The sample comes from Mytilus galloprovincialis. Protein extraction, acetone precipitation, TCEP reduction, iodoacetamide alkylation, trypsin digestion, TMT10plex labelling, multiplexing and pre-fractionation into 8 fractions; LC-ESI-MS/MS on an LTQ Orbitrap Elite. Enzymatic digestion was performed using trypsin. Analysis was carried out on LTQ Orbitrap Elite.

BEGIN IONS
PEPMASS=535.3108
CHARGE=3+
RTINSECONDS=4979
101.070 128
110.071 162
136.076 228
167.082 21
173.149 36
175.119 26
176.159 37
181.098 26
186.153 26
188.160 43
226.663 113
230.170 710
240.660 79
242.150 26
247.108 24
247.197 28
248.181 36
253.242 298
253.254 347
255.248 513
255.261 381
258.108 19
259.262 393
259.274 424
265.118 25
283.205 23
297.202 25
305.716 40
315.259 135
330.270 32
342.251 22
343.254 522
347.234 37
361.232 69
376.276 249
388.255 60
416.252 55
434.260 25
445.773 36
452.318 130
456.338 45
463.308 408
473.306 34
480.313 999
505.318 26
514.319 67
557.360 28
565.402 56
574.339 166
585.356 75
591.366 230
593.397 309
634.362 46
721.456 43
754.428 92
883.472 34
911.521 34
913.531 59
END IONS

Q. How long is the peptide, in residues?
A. 9 residues long.

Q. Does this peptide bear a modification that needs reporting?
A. Yes, the peptide has a TMT 6/10/11-plex tag on the N-terminus and a TMT 6/10/11-plex tag on K9.

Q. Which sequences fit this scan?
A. (tmt)-LHLQEYQSK(tmt), 99%

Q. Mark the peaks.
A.
480.313 b2
230.170 whole tag
343.254 b1
463.308 y2
593.397 b3
376.276 y1
591.366 y3
136.076 imm. Y
574.339 y3-NH3
110.071 imm. H
315.259 a1
452.318 a2
101.070 imm. Q
754.428 y4
240.660 b2^2
361.232 b4^2
565.402 a3
721.456 b4
883.472 y5
242.150 LQ internal
297.202 b3^2
258.108 QE internal

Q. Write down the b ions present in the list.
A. b1, b2, b3 and b4.

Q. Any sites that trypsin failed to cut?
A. None present.